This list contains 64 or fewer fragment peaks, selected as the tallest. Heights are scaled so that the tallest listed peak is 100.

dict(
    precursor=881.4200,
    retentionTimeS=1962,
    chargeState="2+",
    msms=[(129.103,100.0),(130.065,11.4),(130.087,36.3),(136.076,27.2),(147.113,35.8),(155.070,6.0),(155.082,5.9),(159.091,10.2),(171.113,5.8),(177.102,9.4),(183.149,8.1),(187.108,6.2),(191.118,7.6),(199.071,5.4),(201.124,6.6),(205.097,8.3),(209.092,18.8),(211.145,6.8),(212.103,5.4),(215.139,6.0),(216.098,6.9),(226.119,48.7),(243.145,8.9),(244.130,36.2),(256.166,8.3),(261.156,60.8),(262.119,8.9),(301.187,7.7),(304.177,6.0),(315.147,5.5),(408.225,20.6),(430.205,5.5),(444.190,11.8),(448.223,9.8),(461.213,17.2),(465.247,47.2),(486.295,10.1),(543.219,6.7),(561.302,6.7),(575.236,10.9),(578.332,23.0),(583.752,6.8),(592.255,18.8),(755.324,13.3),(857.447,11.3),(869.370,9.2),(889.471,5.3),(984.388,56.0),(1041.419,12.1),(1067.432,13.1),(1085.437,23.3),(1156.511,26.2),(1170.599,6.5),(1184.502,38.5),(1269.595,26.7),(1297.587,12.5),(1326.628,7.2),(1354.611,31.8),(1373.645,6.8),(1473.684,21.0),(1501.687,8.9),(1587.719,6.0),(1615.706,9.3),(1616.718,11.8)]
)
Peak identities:
129.103,y1-H2O+
130.087,y1-NH3+
136.076,imm(Y)
147.113,y1+
171.113,LG internal
177.102,GF-CO internal
201.124,TV internal
205.097,GF internal
243.145,y2-H2O+
244.130,y2-NH3+
261.156,y2+
262.119,FN internal
304.177,a2+
315.147,b2-NH3+
408.225,y3+
444.190,b3-NH3+
448.223,y4-NH3+
461.213,b3+
465.247,y4+
543.219,b8++
561.302,y5-NH3+
575.236,b4-NH3+
578.332,y5+
583.752,b9-H2O++
592.255,b4+
755.324,b5+
869.370,b6+
984.388,b7+
1067.432,b8-H2O+
1085.437,b8+
1156.511,a9+
1170.599,y10+
1184.502,b9+
1269.595,a10+
1297.587,b10+
1354.611,b11+
1473.684,a12+
1501.687,b12+
1587.719,a13+
1615.706,b13+
1616.718,b13+ iso1
First choice: (fo)-RFEMYNDTVLGFNK
Est. probability: 0.60
Competing matches: something else (prob. 0.40)
Neutral mass: 1760.825 Da

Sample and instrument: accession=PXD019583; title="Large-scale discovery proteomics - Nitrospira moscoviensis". This one is from Nitrospira moscoviensis. The digestion used trypsin. Acquired on Q Exactive.